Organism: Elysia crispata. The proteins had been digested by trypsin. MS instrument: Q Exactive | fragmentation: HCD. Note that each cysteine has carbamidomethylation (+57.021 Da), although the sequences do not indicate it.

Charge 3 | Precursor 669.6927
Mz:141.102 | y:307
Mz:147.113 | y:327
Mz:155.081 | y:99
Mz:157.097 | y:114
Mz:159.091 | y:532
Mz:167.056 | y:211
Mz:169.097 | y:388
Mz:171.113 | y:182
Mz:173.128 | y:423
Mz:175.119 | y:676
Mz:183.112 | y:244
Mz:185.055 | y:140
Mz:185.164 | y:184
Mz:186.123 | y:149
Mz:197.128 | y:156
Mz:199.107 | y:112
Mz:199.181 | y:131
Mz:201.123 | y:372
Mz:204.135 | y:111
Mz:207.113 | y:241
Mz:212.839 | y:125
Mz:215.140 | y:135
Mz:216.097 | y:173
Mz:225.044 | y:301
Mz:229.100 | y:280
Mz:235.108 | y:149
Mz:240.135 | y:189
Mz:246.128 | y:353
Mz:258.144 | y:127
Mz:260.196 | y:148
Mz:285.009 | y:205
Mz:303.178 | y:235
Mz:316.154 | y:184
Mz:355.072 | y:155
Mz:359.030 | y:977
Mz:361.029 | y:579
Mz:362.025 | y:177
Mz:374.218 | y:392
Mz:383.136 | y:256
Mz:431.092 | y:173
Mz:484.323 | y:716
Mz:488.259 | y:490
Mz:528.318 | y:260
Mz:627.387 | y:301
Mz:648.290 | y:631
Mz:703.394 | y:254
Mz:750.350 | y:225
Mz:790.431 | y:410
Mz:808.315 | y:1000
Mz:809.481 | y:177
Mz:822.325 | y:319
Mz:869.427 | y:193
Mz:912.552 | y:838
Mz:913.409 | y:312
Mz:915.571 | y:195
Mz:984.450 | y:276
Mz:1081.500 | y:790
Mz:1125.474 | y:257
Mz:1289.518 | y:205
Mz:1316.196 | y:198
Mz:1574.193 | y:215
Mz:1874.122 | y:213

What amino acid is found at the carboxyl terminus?
It is arginine (R).

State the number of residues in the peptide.
The peptide is 18 residues long.

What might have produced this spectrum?
1. KITNAVVTVPAYFNDAQR	0.98

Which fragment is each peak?
175.119 = y1+ | 303.178 = y2+ | 374.218 = y3+ | 528.318 = b5+ | 627.387 = b6+ | 750.350 = y6+ | 809.481 = b8-H2O+ | 913.409 = y7+ | 984.450 = y8+ | 1081.500 = y9+